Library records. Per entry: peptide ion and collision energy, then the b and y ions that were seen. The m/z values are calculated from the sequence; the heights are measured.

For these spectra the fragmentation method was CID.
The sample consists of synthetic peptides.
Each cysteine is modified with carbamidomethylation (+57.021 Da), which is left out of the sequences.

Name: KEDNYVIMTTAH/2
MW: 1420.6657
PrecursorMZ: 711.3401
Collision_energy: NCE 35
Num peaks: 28
227.114 10 y2
258.145 4 b2
328.162 14 y3
373.172 18 b3
386.705 2 y7^2
429.209 29 y4
431.719 2 b7^2
487.215 5 b4
497.239 3 b8^2
525.258 1 y9^2
547.763 2 b9^2
560.250 75 y5
598.287 4 b10^2
633.805 5 b11^2
647.293 4 y11^2
650.278 15 b5
673.334 83 y6
749.346 37 b6
772.402 58 y7
862.430 66 b7
935.466 21 y8
993.471 36 b8
1049.508 34 y9
1094.519 18 b9
1164.535 34 y10
1195.566 19 b10
1266.604 100 b11
1293.578 41 y11

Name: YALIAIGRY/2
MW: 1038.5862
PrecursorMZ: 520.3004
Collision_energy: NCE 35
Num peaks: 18
182.081 18 y1
235.108 22 b2
338.182 6 y2
348.192 30 b3
395.204 57 y3
403.250 8 y7^2
429.763 32 b8^2
438.769 1 y8^2
461.276 50 b4
508.288 44 y4
532.313 26 b5
579.325 100 y5
645.397 34 b6
692.409 38 y6
702.419 4 b7
805.493 28 y7
858.520 48 b8
876.530 2 y8

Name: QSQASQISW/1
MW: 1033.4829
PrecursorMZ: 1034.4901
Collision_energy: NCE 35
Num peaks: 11
344.156 2 b3
405.213 2 y3
415.194 7 b4
502.226 12 b5
533.272 10 y4
620.304 10 y5
630.284 29 b6
691.341 24 y6
743.368 100 b7
819.400 17 y7
830.400 76 b8

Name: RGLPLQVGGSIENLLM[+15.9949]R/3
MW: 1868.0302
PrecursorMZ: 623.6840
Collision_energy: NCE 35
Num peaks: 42
212.637 2 b4^2
269.179 2 b5^2
322.154 35 y2
327.214 9 b3
331.686 2 y5^2
333.208 12 b6^2
382.742 23 b7^2
396.208 6 y6^2
411.253 26 b8^2
424.267 2 b4
435.238 52 y3
439.764 16 b9^2
452.750 12 y7^2
483.280 20 b10^2
496.266 6 y8^2
524.776 12 y9^2
537.351 13 b5
539.822 12 b11^2
548.323 14 y4
553.287 18 y10^2
602.821 51 y11^2
604.343 47 b12^2
661.365 18 b13^2
662.365 59 y5
665.409 41 b6
666.851 16 y12^2
717.907 100 b14^2
764.478 24 b7
771.919 2 y14^2
774.449 81 b15^2
791.408 96 y6
821.499 13 b8
847.967 82 b16^2
878.521 11 b9
904.492 12 y7
965.553 15 b10
991.524 5 y8
1048.546 10 y9
1078.637 5 b11
1105.567 13 y10
1204.635 3 y11
1207.679 2 b12

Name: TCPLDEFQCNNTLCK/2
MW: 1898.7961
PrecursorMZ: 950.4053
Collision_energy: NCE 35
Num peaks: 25
307.143 3 y2
420.228 2 y3
455.199 2 y7^2
472.222 2 b4
521.275 2 y4
587.249 3 b5
635.318 3 y5
716.292 4 b6
749.361 6 y6
819.866 100 y13^2
863.360 3 b7
899.881 2 y14^2
909.392 12 y7
991.419 3 b8
1037.450 9 y8
1151.450 2 b9
1184.519 11 y9
1265.493 1 b10
1313.561 9 y10
1428.588 7 y11
1480.583 1 b12
1541.672 1 y12
1593.667 3 b13
1638.725 12 y13
1753.698 1 b14

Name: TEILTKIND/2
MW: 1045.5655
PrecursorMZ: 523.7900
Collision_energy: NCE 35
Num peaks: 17
231.098 79 b2
248.088 9 y2
295.661 1 y5^2
344.182 43 b3
361.172 5 y3
400.250 3 b7^2
408.745 12 y7^2
457.266 50 b4
473.266 2 y8^2
489.267 14 y4
558.313 8 b5
590.314 52 y5
686.408 9 b6
703.398 76 y6
799.492 25 b7
816.483 100 y7
913.535 3 b8

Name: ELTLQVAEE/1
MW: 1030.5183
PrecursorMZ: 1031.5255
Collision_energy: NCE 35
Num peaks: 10
447.209 1 y4
457.266 2 b4
575.267 9 y5
585.324 13 b5
684.393 29 b6
688.351 5 y6
755.430 30 b7
789.399 6 y7
884.472 100 b8
902.483 4 y8